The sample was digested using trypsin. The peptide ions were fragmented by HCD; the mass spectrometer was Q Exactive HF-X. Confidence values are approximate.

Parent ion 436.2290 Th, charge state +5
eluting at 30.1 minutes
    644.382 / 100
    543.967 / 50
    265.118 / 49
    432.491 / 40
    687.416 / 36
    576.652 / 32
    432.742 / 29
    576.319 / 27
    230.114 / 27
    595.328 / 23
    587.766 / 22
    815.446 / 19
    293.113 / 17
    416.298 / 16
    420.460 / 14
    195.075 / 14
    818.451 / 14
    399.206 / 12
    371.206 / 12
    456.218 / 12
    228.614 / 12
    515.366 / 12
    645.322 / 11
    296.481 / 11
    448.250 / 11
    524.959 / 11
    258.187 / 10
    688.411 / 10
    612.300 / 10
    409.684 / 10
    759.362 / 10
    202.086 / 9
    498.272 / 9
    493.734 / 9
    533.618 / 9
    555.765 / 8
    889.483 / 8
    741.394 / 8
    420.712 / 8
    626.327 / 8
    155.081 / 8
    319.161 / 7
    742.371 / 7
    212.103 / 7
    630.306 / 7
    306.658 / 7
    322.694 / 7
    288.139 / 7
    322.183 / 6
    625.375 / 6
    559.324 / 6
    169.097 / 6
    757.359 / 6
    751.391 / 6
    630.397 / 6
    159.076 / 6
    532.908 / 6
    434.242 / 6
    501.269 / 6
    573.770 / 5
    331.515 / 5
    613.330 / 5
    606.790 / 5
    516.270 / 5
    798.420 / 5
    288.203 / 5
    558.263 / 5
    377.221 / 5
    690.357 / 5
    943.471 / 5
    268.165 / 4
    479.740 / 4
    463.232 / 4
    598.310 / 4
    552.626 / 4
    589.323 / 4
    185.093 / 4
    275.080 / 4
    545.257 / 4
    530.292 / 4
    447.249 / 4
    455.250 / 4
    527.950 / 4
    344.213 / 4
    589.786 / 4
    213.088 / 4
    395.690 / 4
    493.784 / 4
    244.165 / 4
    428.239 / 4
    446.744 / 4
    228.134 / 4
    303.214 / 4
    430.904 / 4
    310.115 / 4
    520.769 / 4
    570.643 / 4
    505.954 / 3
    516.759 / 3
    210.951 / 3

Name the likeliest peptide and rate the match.
YETGPGGTSRGKPAMGDVLRK
Match probability: 99%

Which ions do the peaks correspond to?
[(303.214, "y2"), (416.298, "y3"), (515.366, "y4"), (258.187, "y4^2"), (630.397, "y5"), (687.416, "y6"), (344.213, "y6^2"), (818.451, "y7"), (889.483, "y8"), (493.784, "y9^2"), (505.954, "y14^3"), (524.959, "y15^3"), (815.446, "y16^2"), (543.967, "y16^3"), (576.319, "y17^3"), (595.328, "y18^3"), (293.113, "b2"), (265.118, "a2"), (212.103, "GPG internal"), (576.652, "y17^3 13C")]

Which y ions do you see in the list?
y2, y3, y4, y5, y6, y7, y8, y9, y14, y15, y16, y17 and y18.

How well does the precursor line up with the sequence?
The error is +1.3 ppm, given a calculated m/z of 436.2285.

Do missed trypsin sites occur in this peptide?
2, after R10 and R20.

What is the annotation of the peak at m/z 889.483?
The peak at m/z 889.483 is the ion y8, which here means the last 8 residues (AMGDVLRK), charge 1+.